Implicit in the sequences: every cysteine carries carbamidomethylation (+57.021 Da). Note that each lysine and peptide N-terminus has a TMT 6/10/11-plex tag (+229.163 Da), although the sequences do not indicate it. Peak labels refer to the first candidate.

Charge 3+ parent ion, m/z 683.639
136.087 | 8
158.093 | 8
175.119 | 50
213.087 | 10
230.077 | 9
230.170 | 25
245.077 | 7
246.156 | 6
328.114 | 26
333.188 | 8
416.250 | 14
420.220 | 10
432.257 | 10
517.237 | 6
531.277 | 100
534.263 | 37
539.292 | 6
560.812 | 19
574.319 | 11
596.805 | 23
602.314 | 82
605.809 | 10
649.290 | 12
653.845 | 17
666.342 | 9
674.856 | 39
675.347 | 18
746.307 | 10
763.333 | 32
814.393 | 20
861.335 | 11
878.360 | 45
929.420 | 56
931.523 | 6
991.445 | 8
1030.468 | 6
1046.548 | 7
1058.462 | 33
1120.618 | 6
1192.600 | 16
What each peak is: y(1) at 175.119 | y(2) at 246.156 | y(3) at 333.188 | y(4) at 420.220 | y(5) at 534.263 | y(6) at 649.290 | y(7) at 763.333 | y(8) at 878.360 | y(9) at 991.445 | b(1) at 416.250 | b(2) at 531.277 | b(3) at 602.314 | b(5) at 814.393 | b(6) at 929.420 | b(7) at 1058.462 | y(1)-NH3 at 158.093 | y(5)-NH3 at 517.237 | y(7)-NH3 at 746.307 | y(8)-NH3 at 861.335 | a(3) at 574.319 | a(7) at 1030.468 | internal PD at 213.087 | internal DN at 230.077 | internal DE at 245.077 | internal PDD at 328.114 | cleaved tag at 230.170
Proposed sequence: WDAPDDELDNDNSSAR
Certainty: firm
Formula: C81[13C]4H126N23[15N]O35; Calculated mass: 2047.8922 Da; Intensity explained: 77%; Bond coverage: 14 of 15; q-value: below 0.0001; Source protein: Spectrin beta chain, erythrocytic (Sptb, P15508); Residues the ladder does not order: P4-D5

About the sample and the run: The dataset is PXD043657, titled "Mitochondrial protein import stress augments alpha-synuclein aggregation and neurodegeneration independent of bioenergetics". Sample from Mus musculus. The sample: material: spinal cord, Triton X-100 insoluble fraction; extract: 0.5% Triton X-100 insoluble fraction. Enzyme used for proteolysis: trypsin. The data come from Orbitrap Fusion Lumos.